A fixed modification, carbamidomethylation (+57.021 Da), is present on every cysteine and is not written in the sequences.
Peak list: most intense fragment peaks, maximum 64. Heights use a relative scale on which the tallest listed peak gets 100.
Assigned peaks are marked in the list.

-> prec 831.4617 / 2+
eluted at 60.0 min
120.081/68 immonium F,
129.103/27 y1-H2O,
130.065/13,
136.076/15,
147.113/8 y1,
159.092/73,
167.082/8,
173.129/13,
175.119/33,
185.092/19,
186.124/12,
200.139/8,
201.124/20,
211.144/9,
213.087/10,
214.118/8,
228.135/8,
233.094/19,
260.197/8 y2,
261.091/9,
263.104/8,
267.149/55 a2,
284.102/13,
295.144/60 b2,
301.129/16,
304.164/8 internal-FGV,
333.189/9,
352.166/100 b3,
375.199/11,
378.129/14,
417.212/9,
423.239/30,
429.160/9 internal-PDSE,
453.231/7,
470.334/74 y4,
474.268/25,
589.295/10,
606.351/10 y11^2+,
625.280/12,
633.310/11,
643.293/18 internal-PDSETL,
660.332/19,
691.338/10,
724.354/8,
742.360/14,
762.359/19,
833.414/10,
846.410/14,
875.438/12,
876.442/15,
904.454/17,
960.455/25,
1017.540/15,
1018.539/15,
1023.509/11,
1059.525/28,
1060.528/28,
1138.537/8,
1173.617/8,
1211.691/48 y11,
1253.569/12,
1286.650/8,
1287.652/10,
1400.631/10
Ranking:
- FFGVPDSETLVPLLK - 90%
Molecular formula: C80H124N16O22; Intensity explained: 39%; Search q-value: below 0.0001; Order not shown by the fragments: P5-V11, P12-L13

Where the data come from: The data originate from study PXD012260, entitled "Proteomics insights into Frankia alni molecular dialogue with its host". The origin of the sample is Frankia alni ACN14a. Conditions of this sample: strain: ACN14a. Cleaved with trypsin. The peptides were measured on Q Exactive.